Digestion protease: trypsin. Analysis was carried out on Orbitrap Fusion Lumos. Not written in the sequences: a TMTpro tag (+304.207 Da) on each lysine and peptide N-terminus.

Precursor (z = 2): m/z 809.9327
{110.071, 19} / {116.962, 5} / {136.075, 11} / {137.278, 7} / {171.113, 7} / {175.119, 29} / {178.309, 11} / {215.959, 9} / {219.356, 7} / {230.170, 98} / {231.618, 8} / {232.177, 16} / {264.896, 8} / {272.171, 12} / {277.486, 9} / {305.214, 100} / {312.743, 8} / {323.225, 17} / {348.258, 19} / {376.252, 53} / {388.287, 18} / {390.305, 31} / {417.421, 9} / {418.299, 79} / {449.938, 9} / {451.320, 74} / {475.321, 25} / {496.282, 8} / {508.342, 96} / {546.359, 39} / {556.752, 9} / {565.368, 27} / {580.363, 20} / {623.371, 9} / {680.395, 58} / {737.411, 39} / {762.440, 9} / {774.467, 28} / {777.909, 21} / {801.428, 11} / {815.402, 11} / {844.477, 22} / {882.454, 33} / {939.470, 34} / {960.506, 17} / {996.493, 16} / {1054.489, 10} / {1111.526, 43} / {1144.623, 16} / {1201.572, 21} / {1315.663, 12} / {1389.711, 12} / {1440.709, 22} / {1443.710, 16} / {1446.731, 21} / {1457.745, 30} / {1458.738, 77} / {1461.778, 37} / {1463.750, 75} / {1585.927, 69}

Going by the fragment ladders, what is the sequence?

Precursor m/z 809.9327, charge 2+, neutral mass 1617.851 Da.

y-ion ladder, read starting at the C-terminus, from H2O plus a proton (19.018):
y1 451.320: +432.302 = K(+304.21)
y2 508.342: +57.022 = G
y3 623.371: +115.029 = D
y4 737.411: +114.040 = N
y6 939.470: +202.059 = possibly A + M, or C + V, or D + S (order not shown)
y7 1054.489: +115.019 = D
y8 1201.572: +147.083 = F
Delta mass, final y ion to intact peptide (MH+): 417.29 = L/I with the terminal +304.21

b ions in order from the N-terminus, measured from a proton (1.007):
b1 418.299: +417.292 = L/I with the terminal +304.21
b2 565.368: +147.069 = F
b3 680.395: +115.027 = D
b5 882.454: +202.059 = possibly A + M, or C + V, or D + S (order not shown)
b6 996.493: +114.039 = N
b7 1111.526: +115.033 = D
Subtract the last b ion from the whole peptide (MH+, less water): 489.32 = possibly G + K(+304.21) (order not shown)

Combined: LFD<gap 202.059>NDGK. These steps give only the mass of each gap. Each L may be isoleucine.

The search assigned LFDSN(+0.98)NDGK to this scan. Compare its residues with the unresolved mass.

202.059 = SN(+0.98) (calculated 202.059)
Whole peptide: calculated 1617.850 Da, measured 1617.851.

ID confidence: high, 98%
Fragment annotation: 305.214 cleaved tag, 390.305 a1, 418.299 b1, 451.320 y1, 508.342 y2, 565.368 b2, 623.371 y3, 680.395 b3, 737.411 y4, 801.428 parent-NH3^2+, 882.454 b5, 939.470 y6, 996.493 b6, 1054.489 y7, 1111.526 b7, 1201.572 y8